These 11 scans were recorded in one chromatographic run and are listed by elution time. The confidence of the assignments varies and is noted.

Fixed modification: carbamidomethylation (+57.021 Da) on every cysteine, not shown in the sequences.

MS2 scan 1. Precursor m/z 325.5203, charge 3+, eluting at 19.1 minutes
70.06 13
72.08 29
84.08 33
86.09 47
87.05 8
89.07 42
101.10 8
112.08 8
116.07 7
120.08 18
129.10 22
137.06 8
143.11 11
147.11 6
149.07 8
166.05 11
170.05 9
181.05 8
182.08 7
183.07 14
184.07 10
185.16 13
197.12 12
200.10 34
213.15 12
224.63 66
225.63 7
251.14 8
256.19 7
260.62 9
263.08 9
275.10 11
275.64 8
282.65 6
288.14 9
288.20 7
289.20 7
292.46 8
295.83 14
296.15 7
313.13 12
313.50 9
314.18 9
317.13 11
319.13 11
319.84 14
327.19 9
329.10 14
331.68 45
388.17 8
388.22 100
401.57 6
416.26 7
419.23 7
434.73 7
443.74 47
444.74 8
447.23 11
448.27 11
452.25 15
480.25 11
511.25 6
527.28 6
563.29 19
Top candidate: AQLVDMK[Methyl]R
Confidence: very likely
PTMs: methylation on K7
Monoisotopic mass: 973.5379 Da
Error: +1.2 ppm
Cleavages seen: 5 of 7
Source protein: Fibrinogen alpha chain (FGA, P02671)
Location: 161-168
Order not shown by the fragments: M6-R8
Identified fragments: {"y3+": 448.27, "y3++": 224.63, "y4+": 563.29, "y5++": 331.68, "y6++": 388.22, "y7++": 452.25, "b2+": 200.10, "b5+": 527.28, "y7-NH3++": 443.74, "b2-NH3+": 183.07, "b3-NH3+": 296.15, "prec-NH3+++": 319.84}

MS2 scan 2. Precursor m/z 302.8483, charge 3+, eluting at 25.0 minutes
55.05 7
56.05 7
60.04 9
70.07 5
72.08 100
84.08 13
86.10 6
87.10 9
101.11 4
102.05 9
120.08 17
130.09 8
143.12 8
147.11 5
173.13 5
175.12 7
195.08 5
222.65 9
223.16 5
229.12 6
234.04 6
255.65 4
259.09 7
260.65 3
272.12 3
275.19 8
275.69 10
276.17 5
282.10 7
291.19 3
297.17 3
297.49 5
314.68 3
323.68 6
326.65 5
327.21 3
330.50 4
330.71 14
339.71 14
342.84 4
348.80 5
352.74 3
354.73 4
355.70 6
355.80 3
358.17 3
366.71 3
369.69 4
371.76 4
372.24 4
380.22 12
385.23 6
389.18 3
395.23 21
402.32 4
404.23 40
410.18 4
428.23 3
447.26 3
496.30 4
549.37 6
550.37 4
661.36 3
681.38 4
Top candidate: VEEFK[Methyl]LK
Confidence: very likely
PTMs: methylation on K5
Monoisotopic mass: 905.5222 Da
Error: +0.9 ppm
Cleavages seen: 4 of 6
Order not shown by the fragments: F4-L6
Identified fragments: {"y1+": 147.11, "y4+": 549.37, "y4++": 275.19, "y5++": 339.71, "y6++": 404.23, "b2+": 229.12, "y5-H2O++": 330.71, "y6-H2O++": 395.23, "prec-NH3+++": 297.17, "immonium V": 72.08, "immonium K-NH3": 84.08, "immonium L/I": 86.10, "immonium K": 101.11, "immonium E": 102.05, "immonium F": 120.08}

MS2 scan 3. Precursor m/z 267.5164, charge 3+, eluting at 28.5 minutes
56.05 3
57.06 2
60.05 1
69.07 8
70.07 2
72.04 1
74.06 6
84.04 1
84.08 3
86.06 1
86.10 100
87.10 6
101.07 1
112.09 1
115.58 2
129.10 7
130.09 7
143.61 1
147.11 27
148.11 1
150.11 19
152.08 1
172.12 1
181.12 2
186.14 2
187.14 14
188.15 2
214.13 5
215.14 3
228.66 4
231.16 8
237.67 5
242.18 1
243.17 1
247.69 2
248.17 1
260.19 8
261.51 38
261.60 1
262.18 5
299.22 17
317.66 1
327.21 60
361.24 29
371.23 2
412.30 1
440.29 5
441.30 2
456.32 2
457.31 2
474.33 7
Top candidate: RGILTLK
Confidence: likely
Identified fragments: {"y1+": 147.11, "y1++": 74.06, "y2+": 260.19, "y3+": 361.24, "y3++": 181.12, "y4+": 474.33, "y4++": 237.67, "b2+": 214.13, "b3+": 327.21, "b4+": 440.29, "y1-H2O+": 129.10, "y1-NH3+": 130.09, "y2-NH3+": 243.17, "y4-H2O+": 456.32, "y4-H2O++": 228.66, "a2+": 186.14, "a3+": 299.22, "a4+": 412.30, "prec-H2O+++": 261.51, "int. LT-CO": 187.14, "int. LT": 215.14, "int. ILTL": 441.30, "immonium K-NH3": 84.08, "immonium L/I": 86.10, "immonium R-NH3": 112.09, "immonium L/I M+1": 87.10, "y1+ M+1": 148.11}

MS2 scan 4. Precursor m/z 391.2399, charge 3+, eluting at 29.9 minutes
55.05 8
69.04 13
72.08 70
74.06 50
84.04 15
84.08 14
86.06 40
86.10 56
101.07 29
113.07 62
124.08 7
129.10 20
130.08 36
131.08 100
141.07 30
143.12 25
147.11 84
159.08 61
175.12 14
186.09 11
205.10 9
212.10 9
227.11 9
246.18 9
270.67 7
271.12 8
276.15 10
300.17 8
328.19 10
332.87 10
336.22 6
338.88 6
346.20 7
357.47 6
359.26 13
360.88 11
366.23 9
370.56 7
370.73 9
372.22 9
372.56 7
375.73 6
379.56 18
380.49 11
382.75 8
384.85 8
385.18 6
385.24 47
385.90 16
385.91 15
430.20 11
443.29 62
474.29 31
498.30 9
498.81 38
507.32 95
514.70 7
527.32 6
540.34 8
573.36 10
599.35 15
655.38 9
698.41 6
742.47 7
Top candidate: GTQGK[Methyl]IVDLVK
Confidence: very likely
PTMs: methylation on K5
Monoisotopic mass: 1170.6972 Da
Error: +0.6 ppm
Cleavages seen: 7 of 10
Source protein: Alpha-1-antitrypsin (SERPINA1, P01009)
Location: 188-198
Order not shown by the fragments: G1-T2, G4-I6
Identified fragments: {"y1+": 147.11, "y1++": 74.06, "y2+": 246.18, "y3+": 359.26, "y4+": 474.29, "y5+": 573.36, "y8++": 443.29, "y9++": 507.32, "b2+": 159.08, "b6+": 599.35, "b6++": 300.17, "b7+": 698.41, "y1-H2O+": 129.10, "y1-NH3+": 130.08, "y9-NH3++": 498.81, "b2-H2O+": 141.07, "a2+": 131.08, "prec-H2O+++": 385.24, "immonium V": 72.08, "immonium Q-NH3": 84.04, "immonium K-NH3": 84.08, "immonium L/I": 86.10, "immonium Q": 101.07}

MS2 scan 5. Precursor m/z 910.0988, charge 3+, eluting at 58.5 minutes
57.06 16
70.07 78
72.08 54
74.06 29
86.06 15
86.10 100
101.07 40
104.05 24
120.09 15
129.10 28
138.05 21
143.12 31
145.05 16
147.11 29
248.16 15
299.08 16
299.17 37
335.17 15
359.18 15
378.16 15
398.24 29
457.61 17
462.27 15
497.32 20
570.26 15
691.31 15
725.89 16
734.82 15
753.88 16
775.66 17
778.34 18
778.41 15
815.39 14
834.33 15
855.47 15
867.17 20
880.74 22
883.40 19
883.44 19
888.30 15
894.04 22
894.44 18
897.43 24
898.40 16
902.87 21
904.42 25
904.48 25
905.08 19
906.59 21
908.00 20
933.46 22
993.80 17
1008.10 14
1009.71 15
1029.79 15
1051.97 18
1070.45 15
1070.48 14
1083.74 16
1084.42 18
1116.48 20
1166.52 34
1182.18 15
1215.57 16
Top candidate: no reliable match

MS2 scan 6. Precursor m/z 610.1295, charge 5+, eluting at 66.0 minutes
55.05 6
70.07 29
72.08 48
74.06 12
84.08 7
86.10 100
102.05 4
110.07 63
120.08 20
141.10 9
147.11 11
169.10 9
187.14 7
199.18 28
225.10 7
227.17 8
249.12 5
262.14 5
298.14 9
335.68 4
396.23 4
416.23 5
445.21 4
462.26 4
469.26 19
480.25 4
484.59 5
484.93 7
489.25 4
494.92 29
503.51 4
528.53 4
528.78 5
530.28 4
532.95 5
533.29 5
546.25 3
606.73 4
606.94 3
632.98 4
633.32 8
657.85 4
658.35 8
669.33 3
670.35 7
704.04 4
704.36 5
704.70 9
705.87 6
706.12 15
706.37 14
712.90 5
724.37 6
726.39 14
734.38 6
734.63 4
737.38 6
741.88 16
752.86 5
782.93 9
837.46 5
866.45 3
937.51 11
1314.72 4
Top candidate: no reliable match

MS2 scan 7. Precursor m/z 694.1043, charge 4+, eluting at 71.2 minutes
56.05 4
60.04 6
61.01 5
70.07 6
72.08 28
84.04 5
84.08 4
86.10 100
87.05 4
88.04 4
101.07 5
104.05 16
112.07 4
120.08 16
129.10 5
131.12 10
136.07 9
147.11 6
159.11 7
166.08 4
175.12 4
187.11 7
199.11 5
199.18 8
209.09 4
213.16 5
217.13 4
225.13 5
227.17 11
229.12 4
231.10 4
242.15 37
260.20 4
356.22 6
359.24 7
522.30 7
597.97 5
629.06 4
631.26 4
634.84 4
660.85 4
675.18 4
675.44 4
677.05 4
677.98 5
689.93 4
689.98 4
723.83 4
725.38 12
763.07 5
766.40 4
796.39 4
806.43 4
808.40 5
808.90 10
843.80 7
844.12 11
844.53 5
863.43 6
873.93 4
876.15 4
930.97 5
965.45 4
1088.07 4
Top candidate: unassigned

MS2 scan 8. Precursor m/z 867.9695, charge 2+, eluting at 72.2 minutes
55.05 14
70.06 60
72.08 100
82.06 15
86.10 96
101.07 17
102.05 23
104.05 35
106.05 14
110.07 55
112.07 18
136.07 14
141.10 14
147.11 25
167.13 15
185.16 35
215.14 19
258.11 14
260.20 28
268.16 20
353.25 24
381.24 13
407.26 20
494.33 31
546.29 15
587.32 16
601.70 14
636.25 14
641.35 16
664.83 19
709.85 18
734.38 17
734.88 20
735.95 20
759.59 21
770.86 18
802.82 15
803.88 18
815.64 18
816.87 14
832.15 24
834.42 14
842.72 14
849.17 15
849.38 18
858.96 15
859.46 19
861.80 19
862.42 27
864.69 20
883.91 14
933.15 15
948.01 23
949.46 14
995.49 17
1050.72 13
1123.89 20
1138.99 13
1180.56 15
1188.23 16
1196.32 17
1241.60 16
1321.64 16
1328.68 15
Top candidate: no confident match

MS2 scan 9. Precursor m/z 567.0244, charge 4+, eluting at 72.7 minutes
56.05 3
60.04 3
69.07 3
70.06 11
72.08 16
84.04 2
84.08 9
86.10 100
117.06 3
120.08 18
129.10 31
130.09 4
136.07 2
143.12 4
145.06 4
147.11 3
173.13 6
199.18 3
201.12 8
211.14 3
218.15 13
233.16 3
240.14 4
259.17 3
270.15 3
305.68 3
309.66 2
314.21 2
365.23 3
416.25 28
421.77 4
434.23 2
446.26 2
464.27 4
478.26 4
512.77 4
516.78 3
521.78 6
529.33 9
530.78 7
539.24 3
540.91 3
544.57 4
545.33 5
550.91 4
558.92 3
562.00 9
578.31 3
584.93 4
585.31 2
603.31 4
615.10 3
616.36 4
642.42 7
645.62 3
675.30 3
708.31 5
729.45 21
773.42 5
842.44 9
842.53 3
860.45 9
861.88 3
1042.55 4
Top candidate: IKVGDPAEDFGTFFSAVIDAK and a calcium ion in place of two protons (+37.947 Da), position not fixed by the fragments
Confidence: toss-up
Identified fragments: {"y1+": 147.11, "y2+": 218.15, "y4+": 446.26, "y5+": 545.33, "y6+": 616.36, "y11++": 578.31, "b6++": 305.68, "b13++": 708.31, "y1-H2O+": 129.10, "y1-NH3+": 130.09, "y2-NH3+": 201.12, "immonium S": 60.04, "immonium P": 70.06, "immonium V": 72.08, "immonium K-NH3": 84.08, "immonium L/I": 86.10, "immonium F": 120.08}

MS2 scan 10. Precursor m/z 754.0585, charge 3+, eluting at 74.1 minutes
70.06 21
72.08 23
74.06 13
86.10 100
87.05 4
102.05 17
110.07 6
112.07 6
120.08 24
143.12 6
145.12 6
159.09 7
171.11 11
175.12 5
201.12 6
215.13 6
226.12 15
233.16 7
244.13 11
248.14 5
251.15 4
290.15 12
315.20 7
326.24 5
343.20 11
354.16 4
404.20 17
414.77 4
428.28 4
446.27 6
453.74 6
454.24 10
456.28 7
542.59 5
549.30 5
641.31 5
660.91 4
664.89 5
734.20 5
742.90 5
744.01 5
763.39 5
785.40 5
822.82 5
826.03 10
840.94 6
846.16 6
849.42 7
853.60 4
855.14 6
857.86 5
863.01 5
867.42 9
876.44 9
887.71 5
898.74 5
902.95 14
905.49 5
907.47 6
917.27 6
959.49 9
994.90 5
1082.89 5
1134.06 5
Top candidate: GSVVLAYSGGLDTSCILVWLK with a sodium ion in place of a proton (+21.982 Da) (unlocalised)
Confidence: toss-up
Identified fragments: {"y1++": 74.06, "y3+": 446.27, "y15++": 867.42, "y16++": 902.95, "y17++": 959.49, "b3+": 244.13, "b4+": 343.20, "b5+": 456.28, "b3-H2O+": 226.12, "a4+": 315.20, "int. ILV": 326.24, "immonium V": 72.08, "immonium L/I": 86.10, "immonium W": 159.09}

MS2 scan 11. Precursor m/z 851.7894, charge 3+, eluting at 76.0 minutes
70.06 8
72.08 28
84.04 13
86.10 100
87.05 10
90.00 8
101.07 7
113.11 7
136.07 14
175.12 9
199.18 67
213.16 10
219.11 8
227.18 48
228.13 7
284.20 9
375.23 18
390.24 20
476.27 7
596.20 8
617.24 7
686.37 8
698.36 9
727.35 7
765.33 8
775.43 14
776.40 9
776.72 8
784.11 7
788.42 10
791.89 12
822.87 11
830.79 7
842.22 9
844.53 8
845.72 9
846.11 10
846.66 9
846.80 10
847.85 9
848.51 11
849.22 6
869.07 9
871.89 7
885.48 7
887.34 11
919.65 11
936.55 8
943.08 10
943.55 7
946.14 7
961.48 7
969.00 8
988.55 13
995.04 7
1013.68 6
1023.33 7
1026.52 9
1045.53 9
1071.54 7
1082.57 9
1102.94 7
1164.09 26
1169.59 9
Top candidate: IIYLNQLLQEDSLNVADLTSLR with a sodium ion in place of a proton (+21.982 Da) (unlocalised)
Confidence: toss-up
Identified fragments: {"y1+": 175.12, "y3+": 375.23, "y7+": 775.43, "y9+": 988.55, "y14++": 791.89, "y17++": 969.00, "y19++": 1082.57, "y20++": 1164.09, "y20+++": 776.40, "b2+": 227.18, "b3+": 390.24, "y6-H2O+": 686.37, "a2+": 199.18, "prec-NH3+++": 846.11, "int. LN": 228.13, "immonium V": 72.08, "immonium Q-NH3": 84.04, "immonium L/I": 86.10, "immonium N": 87.05, "immonium Q": 101.07, "immonium Y": 136.07}

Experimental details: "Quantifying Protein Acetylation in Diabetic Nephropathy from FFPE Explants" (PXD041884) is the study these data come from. organism=Homo sapiens. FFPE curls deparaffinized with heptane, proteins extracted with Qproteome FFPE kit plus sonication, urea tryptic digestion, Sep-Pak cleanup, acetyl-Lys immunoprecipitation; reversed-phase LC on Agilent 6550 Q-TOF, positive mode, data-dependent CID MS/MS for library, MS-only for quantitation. Digestion enzyme: trypsin. Run on 6550 iFunnel Q-TOF LC/MS, fragmented with CID.